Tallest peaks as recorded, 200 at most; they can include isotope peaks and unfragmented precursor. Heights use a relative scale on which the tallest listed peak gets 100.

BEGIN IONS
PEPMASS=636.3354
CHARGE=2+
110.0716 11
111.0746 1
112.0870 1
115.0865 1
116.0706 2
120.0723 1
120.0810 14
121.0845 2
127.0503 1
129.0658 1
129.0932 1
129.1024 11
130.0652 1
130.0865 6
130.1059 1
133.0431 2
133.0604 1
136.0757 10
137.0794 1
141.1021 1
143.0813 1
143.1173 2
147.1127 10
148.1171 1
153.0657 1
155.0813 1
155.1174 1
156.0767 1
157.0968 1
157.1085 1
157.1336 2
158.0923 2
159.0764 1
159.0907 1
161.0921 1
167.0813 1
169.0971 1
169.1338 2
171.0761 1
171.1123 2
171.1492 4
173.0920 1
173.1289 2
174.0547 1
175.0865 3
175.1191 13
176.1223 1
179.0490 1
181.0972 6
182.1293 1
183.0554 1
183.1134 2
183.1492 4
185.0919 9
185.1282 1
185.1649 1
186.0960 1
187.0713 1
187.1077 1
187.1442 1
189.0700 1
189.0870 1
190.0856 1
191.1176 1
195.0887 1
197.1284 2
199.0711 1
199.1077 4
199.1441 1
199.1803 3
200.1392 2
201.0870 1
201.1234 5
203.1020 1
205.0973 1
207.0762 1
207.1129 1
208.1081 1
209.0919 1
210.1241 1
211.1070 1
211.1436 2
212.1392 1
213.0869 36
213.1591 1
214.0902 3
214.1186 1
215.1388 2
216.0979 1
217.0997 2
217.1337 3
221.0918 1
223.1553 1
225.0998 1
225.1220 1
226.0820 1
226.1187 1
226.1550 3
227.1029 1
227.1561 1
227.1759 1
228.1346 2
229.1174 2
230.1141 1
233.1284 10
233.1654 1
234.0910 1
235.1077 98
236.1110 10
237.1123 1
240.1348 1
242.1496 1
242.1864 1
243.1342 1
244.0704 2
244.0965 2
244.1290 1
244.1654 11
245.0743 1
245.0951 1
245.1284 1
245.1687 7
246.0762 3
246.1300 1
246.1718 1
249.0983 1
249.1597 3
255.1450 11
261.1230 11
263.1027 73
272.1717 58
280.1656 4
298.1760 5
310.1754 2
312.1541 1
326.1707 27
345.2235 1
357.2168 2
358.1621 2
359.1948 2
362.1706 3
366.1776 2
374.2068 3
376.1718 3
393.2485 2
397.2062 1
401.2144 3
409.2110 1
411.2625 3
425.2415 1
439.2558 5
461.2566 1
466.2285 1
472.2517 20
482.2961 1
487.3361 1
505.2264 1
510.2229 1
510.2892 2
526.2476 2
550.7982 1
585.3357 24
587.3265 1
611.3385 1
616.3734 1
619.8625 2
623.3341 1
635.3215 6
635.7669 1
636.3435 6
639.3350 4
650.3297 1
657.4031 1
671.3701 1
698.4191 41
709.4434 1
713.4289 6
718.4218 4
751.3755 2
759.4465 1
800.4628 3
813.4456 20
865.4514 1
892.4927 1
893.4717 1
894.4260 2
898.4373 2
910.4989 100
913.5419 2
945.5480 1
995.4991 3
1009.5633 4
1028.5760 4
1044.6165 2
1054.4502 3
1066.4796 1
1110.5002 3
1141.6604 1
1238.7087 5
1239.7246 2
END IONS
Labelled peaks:
y1 175.1191
y2 272.1717
y3 401.2144
y4 472.2517
y5 585.3357
y6 698.4191
y7 813.4456
y8 910.4989
y9 1009.5633
b2 263.1027
b3 362.1706
y1-H2O 157.1085
y1-NH3 158.0923
y2-NH3 255.1450
y8-H2O 892.4927
y8-NH3 893.4717
b2-H2O 245.0951
a2 235.1077
IA-CO internal 157.1336
VP-CO internal 169.1338
AE-CO internal 173.0920
PD-CO internal 185.0919
IA internal 185.1282
VP internal 197.1284
EP-CO internal 199.1077
II-CO internal 199.1803
AE internal 201.0870
DI-CO internal 201.1234
EP-H2O internal 209.0919
PD internal 213.0869
EP internal 227.1029
II internal 227.1759
DI internal 229.1174
VPD internal 312.1541
PDI internal 326.1707
VPDI internal 425.2415
PDII internal 439.2558
PDIIA internal 510.2892
PDIIAE internal 639.3350
immonium R-NH3 112.0870
immonium F 120.0810
immonium F isotope 121.0845
y1 isotope 176.1223
PD-CO internal isotope 186.0960
PD internal isotope 214.0902
a2 isotope 236.1110
a2 2nd isotope 237.1123
Likeliest peptide: DFVPDIIAEPR
Probability correct: 0.99
Modified residues: none
Theoretical neutral mass: 1270.6558 Da
Precursor mass error: +0.4 ppm
Intensity explained: 67%
Bond coverage: 9 of 10
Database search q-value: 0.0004
Order taken from the database: D1-F2

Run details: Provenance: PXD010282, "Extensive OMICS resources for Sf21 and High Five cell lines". Species in the dataset: Spodoptera frugiperda and Trichoplusia ni. Recorded for this sample: strain: Sf21; material: cells; extract: tryptic peptides, high pH reversed-phase prefractionated; method: MaxQuant Andromeda peak list, HCD FTMS. Digestion of the proteins employed trypsin. Fragment m/z values are singly charged equivalents where a charge could be assigned, and as recorded otherwise.